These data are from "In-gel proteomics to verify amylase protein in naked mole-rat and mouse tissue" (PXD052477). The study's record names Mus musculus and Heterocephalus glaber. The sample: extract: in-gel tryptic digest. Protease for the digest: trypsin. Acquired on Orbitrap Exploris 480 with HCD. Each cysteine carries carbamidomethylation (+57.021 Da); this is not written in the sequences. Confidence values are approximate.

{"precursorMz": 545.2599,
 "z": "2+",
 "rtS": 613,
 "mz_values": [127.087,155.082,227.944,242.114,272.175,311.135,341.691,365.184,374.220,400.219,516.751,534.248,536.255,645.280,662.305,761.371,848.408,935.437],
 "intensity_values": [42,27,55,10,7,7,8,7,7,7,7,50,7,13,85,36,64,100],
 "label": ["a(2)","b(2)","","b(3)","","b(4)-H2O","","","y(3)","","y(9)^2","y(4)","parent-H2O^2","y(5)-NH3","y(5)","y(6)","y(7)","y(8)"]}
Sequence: GPSSVQCQAR
Conf.: secure, 99%
Modified residues: only the fixed ones | Formula: C42H72N16O16S | Intensity explained: 84%